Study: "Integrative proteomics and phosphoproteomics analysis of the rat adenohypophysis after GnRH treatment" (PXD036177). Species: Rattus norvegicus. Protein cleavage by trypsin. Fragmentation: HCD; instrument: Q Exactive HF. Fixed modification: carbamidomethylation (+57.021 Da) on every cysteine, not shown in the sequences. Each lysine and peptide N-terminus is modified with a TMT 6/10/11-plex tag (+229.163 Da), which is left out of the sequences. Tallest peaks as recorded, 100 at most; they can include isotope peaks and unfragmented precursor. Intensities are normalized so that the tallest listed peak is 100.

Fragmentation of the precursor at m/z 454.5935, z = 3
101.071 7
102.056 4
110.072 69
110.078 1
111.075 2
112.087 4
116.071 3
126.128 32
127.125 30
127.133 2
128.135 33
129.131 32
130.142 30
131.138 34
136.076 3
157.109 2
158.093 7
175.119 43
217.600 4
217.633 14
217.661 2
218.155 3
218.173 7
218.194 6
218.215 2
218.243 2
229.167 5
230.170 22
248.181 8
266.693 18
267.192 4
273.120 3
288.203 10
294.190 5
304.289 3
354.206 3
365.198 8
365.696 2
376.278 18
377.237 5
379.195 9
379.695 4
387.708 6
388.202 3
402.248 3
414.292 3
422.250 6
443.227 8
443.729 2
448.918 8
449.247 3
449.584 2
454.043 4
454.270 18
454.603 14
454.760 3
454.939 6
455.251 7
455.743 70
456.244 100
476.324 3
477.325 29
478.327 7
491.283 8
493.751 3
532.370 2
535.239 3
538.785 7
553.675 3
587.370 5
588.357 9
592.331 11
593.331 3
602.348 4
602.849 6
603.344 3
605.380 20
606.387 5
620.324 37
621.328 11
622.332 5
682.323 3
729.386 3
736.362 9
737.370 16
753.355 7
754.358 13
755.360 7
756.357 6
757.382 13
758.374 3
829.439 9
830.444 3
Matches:
- FNEHQTK, 0.99
Mods: only the fixed ones; Theoretical neutral mass: 1360.7505 Da; Intensity explained: 50%; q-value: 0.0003; Measured neutral mass: 1360.759 Da
Labelled peaks:
* 110.07 = imm(H)
* 620.32 = b3
* 131.14 = tag reporter
* 128.14 = tag reporter
* 129.13 = tag reporter
* 126.13 = tag reporter
* 130.14 = tag reporter
* 127.13 = tag reporter
* 477.33 = y2
* 230.17 = intact tag
* 605.38 = y3
* 376.28 = y1
* 757.38 = b4
* 592.33 = a3
* 621.33 = b3 13C
* 379.20 = b4²⁺
* 588.36 = y3-NH3
* 491.28 = b2
* 448.92 = precursor-NH3³⁺
* 443.23 = b5²⁺
* 478.33 = y2 13C
* 101.07 = imm(Q)
* 622.33 = b3 13C2
* 606.39 = y3 13C
* 377.24 = b1
* 587.37 = y3-H2O
* 294.19 = y3-H2O²⁺
* 102.06 = imm(E)
* 379.70 = b4²⁺ 13C
* 729.39 = a4
* 593.33 = a3 13C
* 493.75 = b6²⁺
* 443.73 = b5²⁺ 13C
* 111.08 = imm(H) 13C
* 127.13 = tag reporter